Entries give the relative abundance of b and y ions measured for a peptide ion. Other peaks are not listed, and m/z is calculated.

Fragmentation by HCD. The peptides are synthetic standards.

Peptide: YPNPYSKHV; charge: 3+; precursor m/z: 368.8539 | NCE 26
    118.086 / 9 = y1
    255.145 / 38 = y2
    261.123 / 7 = b2
    317.171 / 3 = y5++
    365.698 / 25 = y6++
    375.166 / 11 = b3
    383.240 / 5 = y3
    422.719 / 18 = y7++
    470.272 / 23 = y4
    471.246 / 53 = y8++
    633.336 / 11 = y5
    730.388 / 100 = y6
    844.431 / 10 = y7

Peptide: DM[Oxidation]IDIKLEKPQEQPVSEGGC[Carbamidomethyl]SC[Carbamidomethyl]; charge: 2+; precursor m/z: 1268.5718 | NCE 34
    179.048 / 20 = y1
    263.070 / 99 = b2
    266.081 / 48 = y2
    376.154 / 24 = b3
    426.111 / 32 = y3
    483.133 / 10 = y4
    491.181 / 100 = b4
    540.154 / 38 = y5
    604.265 / 27 = b5
    669.197 / 16 = y6
    732.360 / 4 = b6
    756.229 / 49 = y7
    845.444 / 19 = b7
    855.297 / 4 = y8
    952.350 / 76 = y9
    974.486 / 18 = b8
    1023.485 / 7 = y18++
    1080.408 / 4 = y10
    1102.581 / 10 = b9
    1434.562 / 7 = y13

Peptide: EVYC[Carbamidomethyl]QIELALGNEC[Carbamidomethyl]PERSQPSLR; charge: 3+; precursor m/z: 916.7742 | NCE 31
    175.119 / 10 = y1
    229.118 / 40 = b2
    392.182 / 13 = b3
    422.243 / 3 = y7++
    472.288 / 4 = y4
    535.291 / 5 = y9++
    552.212 / 6 = b4
    615.306 / 10 = y10++
    680.271 / 5 = b5
    687.378 / 3 = y6
    736.849 / 5 = y12++
    765.360 / 44 = y13++
    793.355 / 4 = b6
    821.902 / 46 = y14++
    843.480 / 3 = y7
    857.420 / 55 = y15++
    913.963 / 48 = y16++
    978.484 / 100 = y17++
    1035.026 / 60 = y18++
    1099.055 / 39 = y19++
    1179.070 / 29 = y20++
    1260.602 / 27 = y21++